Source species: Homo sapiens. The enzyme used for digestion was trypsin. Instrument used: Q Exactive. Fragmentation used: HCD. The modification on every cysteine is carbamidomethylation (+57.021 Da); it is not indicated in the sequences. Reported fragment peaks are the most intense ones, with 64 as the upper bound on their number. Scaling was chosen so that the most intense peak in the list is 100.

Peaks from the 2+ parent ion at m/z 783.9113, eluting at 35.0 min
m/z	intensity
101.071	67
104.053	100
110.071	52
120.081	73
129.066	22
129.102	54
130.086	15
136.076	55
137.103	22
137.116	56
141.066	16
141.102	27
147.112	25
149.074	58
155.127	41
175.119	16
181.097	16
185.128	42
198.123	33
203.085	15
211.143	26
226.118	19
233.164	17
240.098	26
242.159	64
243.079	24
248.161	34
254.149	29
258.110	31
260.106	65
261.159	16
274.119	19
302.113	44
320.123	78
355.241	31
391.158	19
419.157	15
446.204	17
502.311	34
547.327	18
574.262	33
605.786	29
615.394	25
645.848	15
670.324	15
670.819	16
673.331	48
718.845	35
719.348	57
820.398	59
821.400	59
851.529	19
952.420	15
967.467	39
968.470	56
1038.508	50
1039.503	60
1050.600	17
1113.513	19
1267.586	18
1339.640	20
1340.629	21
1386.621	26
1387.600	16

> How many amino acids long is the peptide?
13 residues in total.

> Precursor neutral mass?
Neutral mass: 1565.808 Da; formula: (m/z − 1.00728) × 2.

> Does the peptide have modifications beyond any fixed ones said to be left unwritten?
Yes. Reportable: a heavy SILAC label on K13.

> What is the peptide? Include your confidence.
MQQEAQHVLFLSK(+8.01) 99%

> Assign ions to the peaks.
155.127 -> y1 | 242.159 -> y2 | 355.241 -> y3 | 502.311 -> y4 | 615.394 -> y5 | 851.529 -> y7 | 1050.600 -> y9 | 260.106 -> b2 | 952.420 -> b8 | 137.116 -> y1-H2O | 645.848 -> y11-NH3^2+ | 243.079 -> b2-NH3 | 101.071 -> immonium Q | 104.053 -> immonium M | 110.071 -> immonium H | 120.081 -> immonium F

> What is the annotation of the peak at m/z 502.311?
The peak at m/z 502.311 comes from y4, that is, the last 4 residues (FLSK), charge 1+.

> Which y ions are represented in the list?
y1, y2, y3, y4, y5, y7 and y9.